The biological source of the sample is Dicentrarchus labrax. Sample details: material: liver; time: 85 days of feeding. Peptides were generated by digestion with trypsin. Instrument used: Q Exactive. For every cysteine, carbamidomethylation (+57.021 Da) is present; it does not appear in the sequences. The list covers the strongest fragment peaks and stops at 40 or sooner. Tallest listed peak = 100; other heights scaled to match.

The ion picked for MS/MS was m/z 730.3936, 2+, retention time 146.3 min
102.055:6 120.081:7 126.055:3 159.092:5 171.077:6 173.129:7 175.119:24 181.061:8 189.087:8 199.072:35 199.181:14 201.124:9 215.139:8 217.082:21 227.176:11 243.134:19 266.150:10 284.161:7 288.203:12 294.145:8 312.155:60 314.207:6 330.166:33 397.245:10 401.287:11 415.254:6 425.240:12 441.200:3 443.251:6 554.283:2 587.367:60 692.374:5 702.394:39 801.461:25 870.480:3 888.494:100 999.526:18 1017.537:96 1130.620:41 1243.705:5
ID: ESLLESVDWLIR (99%)
PTMs: none
Bonds covered: 10 of 11
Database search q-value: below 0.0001
Measured neutral mass: 1458.773 Da
Assigned peaks:
102.055  a_1
159.092  Imm-W
173.129  int. SL-CO
175.119  y_1
189.087  a_2
199.072  b_2-H2O
199.181  int. LL-CO
201.124  int. SL
215.139  int. LE-CO
217.082  b_2
227.176  int. LL
243.134  int. LE
288.203  y_2
312.155  b_3-H2O
314.207  int. SLL
330.166  b_3
401.287  y_3
415.254  a_4
425.240  b_4-H2O
443.251  b_4
554.283  b_5-H2O
587.367  y_4
702.394  y_5
801.461  y_6
870.480  y_7-H2O
888.494  y_7
999.526  y_8-H2O
1017.537  y_8
1130.620  y_9
1243.705  y_10